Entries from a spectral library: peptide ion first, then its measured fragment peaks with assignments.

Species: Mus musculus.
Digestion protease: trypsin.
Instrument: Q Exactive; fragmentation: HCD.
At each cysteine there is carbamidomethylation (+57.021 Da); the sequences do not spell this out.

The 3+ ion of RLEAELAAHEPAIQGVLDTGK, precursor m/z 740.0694
1365.708 5
1227.652 16 y12+
1210.580 5
1120.567 30 b10+
1119.538 8
1098.611 90 y11+
1071.559 8
1048.539 5
991.524 14 b9+
958.007 11
930.522 7 y9+
914.499 5
908.486 21
900.494 7
895.487 6
886.424 6
854.473 76 b8+
844.469 8
843.461 7 b16++
826.478 11 a8+
817.438 13 y8+
800.422 6 y8-NH3+
795.413 45
793.917 13 b15++
783.437 20 b7+
765.406 9 b14++
762.876 5
744.402 12
741.855 7
734.057 5 precursor-H2O+++
712.404 7 b6+
708.367 12
701.879 11 b13++ iso1
701.379 10 b13++
689.381 21 y7+
687.367 5
645.335 12 b12++ iso1
644.838 11 b12++
609.316 6 b11++
599.316 8 b5+
579.336 8
574.250 16
566.330 7 int. PAIQGV
560.791 100 b10++
549.810 16 y11++
546.793 15
533.295 12 y5+
496.270 49 b9++
482.275 19
471.266 5
420.208 12 y4+
411.189 19
392.226 5 b7++
383.191 8
305.181 16 y3+
282.180 5 int. PAI
272.171 9
267.108 8 int. HE
214.118 6
204.134 10 y2+
201.123 8
186.124 6 y2-H2O+
173.128 11
169.097 11 int. PA
Confidence: 99%